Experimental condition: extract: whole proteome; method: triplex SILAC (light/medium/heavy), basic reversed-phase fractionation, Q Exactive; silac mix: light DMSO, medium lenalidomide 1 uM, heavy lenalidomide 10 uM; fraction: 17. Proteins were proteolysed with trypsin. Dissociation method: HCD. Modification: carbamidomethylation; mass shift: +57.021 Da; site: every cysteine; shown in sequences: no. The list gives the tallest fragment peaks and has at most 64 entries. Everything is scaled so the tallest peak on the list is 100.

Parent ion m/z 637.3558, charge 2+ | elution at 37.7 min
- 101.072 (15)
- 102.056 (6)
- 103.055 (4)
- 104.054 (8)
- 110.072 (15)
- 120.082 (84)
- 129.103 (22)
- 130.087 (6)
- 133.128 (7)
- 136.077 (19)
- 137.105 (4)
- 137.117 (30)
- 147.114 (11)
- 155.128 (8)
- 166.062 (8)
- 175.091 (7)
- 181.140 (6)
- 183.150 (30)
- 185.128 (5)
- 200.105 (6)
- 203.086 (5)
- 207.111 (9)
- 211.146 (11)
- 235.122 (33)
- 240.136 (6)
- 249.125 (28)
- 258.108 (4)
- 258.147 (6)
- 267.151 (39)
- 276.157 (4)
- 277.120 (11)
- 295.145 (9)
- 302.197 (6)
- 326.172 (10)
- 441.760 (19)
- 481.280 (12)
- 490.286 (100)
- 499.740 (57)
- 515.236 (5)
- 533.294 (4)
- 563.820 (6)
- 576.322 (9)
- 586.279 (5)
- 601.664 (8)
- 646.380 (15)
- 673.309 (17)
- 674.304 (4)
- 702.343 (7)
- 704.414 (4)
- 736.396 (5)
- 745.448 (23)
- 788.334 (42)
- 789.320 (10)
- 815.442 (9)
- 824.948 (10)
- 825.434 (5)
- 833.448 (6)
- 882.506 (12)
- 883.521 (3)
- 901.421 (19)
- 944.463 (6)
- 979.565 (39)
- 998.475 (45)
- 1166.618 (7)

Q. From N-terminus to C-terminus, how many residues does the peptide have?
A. 10 residues in total.

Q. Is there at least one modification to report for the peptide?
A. No, none.

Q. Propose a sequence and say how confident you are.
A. FFPHVLEKEK - 99%

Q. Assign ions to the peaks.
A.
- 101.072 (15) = n/a
- 102.056 (6) = immonium E
- 103.055 (4) = n/a
- 104.054 (8) = n/a
- 110.072 (15) = immonium H
- 120.082 (84) = immonium F
- 129.103 (22) = y1-H2O
- 130.087 (6) = y1-NH3
- 133.128 (7) = n/a
- 136.077 (19) = n/a
- 137.105 (4) = n/a
- 137.117 (30) = n/a
- 147.114 (11) = y1
- 155.128 (8) = n/a
- 166.062 (8) = n/a
- 175.091 (7) = n/a
- 181.140 (6) = n/a
- 183.150 (30) = n/a
- 185.128 (5) = n/a
- 200.105 (6) = n/a
- 203.086 (5) = n/a
- 207.111 (9) = n/a
- 211.146 (11) = n/a
- 235.122 (33) = internal PH
- 240.136 (6) = n/a
- 249.125 (28) = n/a
- 258.108 (4) = n/a
- 258.147 (6) = y2-H2O
- 267.151 (39) = a2
- 276.157 (4) = y2
- 277.120 (11) = n/a
- 295.145 (9) = b2
- 302.197 (6) = n/a
- 326.172 (10) = n/a
- 441.760 (19) = y7++
- 481.280 (12) = y8-H2O++
- 490.286 (100) = y8++
- 499.740 (57) = n/a
- 515.236 (5) = n/a
- 533.294 (4) = y4
- 563.820 (6) = y9++
- 576.322 (9) = n/a
- 586.279 (5) = n/a
- 601.664 (8) = n/a
- 646.380 (15) = y5
- 673.309 (17) = n/a
- 674.304 (4) = n/a
- 702.343 (7) = n/a
- 704.414 (4) = internal PHVLEK
- 736.396 (5) = n/a
- 745.448 (23) = y6
- 788.334 (42) = n/a
- 789.320 (10) = n/a
- 815.442 (9) = n/a
- 824.948 (10) = n/a
- 825.434 (5) = n/a
- 833.448 (6) = n/a
- 882.506 (12) = y7
- 883.521 (3) = n/a
- 901.421 (19) = n/a
- 944.463 (6) = n/a
- 979.565 (39) = y8
- 998.475 (45) = n/a
- 1166.618 (7) = n/a